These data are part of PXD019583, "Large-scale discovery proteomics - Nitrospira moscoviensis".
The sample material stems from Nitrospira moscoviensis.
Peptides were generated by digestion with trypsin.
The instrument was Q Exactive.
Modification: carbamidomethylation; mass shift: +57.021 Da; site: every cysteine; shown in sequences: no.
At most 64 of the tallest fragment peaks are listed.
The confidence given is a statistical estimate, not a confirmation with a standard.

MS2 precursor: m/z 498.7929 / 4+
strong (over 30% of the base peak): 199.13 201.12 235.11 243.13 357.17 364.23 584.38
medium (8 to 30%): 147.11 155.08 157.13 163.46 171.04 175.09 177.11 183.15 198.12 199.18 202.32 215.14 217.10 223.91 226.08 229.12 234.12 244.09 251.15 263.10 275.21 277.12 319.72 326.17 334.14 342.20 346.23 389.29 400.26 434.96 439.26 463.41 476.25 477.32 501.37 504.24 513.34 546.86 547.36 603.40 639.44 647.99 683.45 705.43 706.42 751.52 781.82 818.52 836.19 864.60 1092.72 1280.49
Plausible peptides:
1) IENFEGPLDLLLHLIKK	0.99
PTMs: none; Elemental formula: C94H154N22O25; Calculated monoisotopic mass: 1991.1455 Da; Error: -1.5 ppm; Backbone bonds with an ion: 12 of 16; Source protein: Segregation and condensation protein A (scpA, A0A0K2GAZ7); Location: 19-35; Species: Nitrospira moscoviensis; Measured neutral mass: 1991.142 Da; Order taken from the database: I1-E2, E5-G6, D9-L10
Identified fragments: {"147.11": "y(1) +K", "275.21": "y(2) +K", "501.37": "y(4) +LI", "319.72": "y(5)++ +H", "751.52": "y(6) +L", "864.60": "y(7) +L", "1092.72": "y(9) +DL", "546.86": "y(9)++", "603.40": "y(10)++ +L", "434.96": "y(11)+++ +P", "243.13": "b(2) +IE", "357.17": "b(3) +N", "504.24": "b(4) +F", "215.14": "a(2)", "476.25": "a(4)", "326.17": "PLD internal", "334.14": "FEG internal", "342.20": "LDL internal", "364.23": "LLH internal", "477.32": "LLLH internal"}